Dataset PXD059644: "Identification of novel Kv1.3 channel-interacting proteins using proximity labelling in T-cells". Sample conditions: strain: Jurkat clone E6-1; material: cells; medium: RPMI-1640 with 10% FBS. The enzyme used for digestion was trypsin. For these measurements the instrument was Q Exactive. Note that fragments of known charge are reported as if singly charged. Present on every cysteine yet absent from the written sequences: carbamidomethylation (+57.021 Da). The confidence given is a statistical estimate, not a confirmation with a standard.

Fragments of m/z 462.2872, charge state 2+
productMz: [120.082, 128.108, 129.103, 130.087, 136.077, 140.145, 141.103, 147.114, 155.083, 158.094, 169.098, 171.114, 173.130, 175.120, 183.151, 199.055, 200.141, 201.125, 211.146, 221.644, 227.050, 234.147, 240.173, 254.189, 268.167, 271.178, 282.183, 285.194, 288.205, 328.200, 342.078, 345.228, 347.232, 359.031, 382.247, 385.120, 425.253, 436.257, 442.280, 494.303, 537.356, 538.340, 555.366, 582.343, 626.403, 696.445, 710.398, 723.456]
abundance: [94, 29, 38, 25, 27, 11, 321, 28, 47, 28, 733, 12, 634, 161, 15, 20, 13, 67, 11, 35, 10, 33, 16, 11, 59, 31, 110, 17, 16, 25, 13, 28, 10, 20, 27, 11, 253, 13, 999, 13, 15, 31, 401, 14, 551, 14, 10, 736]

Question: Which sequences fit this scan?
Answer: SLPALPGIR
Certainty: 99%

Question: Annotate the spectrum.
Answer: 442.280 y4+; 723.456 y7+; 169.098 int PA; 173.130 a2+; 626.403 y6+; 555.366 y5+; 141.103 int PA-CO; 425.253 y4-NH3+; 175.120 y1+; 282.183 int LPA; 201.125 b2+; 268.167 int LPG; 155.083 int PG; 221.644 y4++; 271.178 y2-NH3+; 538.340 y5-NH3+; 345.228 y3+; 158.094 y1-NH3+; 328.200 y3-NH3+; 288.205 y2+; 183.151 int LP-CO; 436.257 int PALPG; 171.114 int GI; 211.146 int LP

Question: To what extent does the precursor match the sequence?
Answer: Calc. m/z 462.2873, error -0.2 ppm.